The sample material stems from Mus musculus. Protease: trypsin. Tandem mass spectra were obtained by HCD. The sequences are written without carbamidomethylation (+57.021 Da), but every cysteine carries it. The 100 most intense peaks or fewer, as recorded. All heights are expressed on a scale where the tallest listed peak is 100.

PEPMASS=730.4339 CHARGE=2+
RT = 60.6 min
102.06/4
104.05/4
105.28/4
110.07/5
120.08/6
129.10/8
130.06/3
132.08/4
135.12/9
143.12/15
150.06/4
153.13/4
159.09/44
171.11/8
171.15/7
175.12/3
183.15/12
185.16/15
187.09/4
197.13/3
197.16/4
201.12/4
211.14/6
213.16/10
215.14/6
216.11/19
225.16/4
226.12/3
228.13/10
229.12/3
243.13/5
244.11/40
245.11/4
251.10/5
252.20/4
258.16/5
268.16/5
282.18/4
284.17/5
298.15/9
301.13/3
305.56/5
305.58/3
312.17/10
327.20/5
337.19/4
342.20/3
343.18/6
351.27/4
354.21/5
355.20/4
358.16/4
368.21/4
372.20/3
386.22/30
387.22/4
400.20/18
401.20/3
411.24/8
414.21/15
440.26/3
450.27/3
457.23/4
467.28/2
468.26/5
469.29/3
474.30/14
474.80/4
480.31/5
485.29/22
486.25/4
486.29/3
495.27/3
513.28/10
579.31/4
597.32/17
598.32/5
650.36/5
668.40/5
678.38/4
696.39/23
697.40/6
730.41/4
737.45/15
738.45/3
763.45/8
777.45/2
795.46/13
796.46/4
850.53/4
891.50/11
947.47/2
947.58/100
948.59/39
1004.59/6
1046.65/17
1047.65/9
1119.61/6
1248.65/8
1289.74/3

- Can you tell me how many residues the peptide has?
  It has 14 residues.

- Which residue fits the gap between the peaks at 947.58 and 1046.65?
  Observed difference: 99.07. Matching residue: valine (V). Residue mass: 99.07.

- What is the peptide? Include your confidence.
  * GIGWVPIGSLEVVK[Label:13C(6)]: 0.99

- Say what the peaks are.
  E immonium (102.06); y1-H2O+ (135.12); a2+ (143.12); y1+ (153.13); W immonium (159.09); b2+ (171.11); b3+ (228.13); y2+ (252.20); int(PIG) (268.16); int(LEV) (342.20); int(GWV) (343.18); y3+ (351.27); int(PIGS) (355.20); a4+ (386.22); a4+ M+1 (387.22); b4+ (414.21); y9++ (474.30); y9++ M+1 (474.80); y4+ (480.31); a5+ (485.29); a5+ M+1 (486.29); b5-H2O+ (495.27); b5+ (513.28); int(PIGSLE) (597.32); int(PIGSLE) M+1 (598.32); y7+ (737.45); y7+ M+1 (738.45); y8+ (850.53); y9+ (947.58); y9+ M+1 (948.59); y10+ (1046.65); y10+ M+1 (1047.65); y12+ (1289.74)

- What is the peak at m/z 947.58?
  The signal at m/z 947.58 is annotated y9+: the last 9 residues (PIGSLEVVK), charge 1+.

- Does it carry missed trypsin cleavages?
  No missed sites.

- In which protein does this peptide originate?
  Nebulin (Neb, A0A571BF58), residues 3631 to 3644.

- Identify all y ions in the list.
  y1, y2, y3, y4, y7, y8, y9, y10 and y12.